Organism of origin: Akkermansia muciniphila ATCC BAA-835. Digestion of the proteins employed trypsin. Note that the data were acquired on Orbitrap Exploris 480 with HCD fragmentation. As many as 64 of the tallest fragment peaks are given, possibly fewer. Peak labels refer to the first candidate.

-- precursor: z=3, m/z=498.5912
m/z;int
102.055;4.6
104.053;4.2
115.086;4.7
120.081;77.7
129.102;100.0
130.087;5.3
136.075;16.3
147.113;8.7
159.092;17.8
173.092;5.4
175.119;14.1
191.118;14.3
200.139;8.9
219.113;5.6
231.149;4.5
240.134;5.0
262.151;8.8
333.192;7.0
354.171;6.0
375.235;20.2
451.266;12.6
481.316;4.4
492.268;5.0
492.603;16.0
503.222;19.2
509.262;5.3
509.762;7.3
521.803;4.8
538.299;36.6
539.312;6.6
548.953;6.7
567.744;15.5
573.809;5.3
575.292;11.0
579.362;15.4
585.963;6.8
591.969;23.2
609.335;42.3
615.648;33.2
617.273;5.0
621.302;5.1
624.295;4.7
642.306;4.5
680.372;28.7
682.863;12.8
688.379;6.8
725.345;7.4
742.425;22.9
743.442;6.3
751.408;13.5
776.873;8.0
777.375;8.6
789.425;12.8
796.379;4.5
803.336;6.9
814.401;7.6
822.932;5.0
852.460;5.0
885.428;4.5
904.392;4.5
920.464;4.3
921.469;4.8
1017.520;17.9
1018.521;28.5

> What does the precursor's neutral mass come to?
1492.752 Da, which is the difference m/z − 1.00728 multiplied by 3.

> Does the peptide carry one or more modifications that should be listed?
Modifications to report: none.

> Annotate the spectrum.
175.119 y1 | 262.151 y2 | 375.235 y3 | 538.299 y4 | 609.335 y5 | 680.372 y6 | 751.408 y7 | 852.460 y8 | 682.863 y13^2 | 642.306 b6 | 814.401 b8 | 885.428 b9 | 240.134 b2-H2O | 624.295 b6-H2O | 725.345 b7-H2O | 796.379 b8-H2O | 102.055 a1 | 136.075 imm. Y

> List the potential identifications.
EKPDTATAAAYLSR
Match probability: 0.99
Apparently also in the isolation window: KFAKPMTLNQWK, charge 3, m/z 497.94; its peaks: 147.113 y1 | 333.192 y2 | 575.292 y4 | 688.379 y5 | 789.425 y6 | 920.464 y7 | 1017.520 y8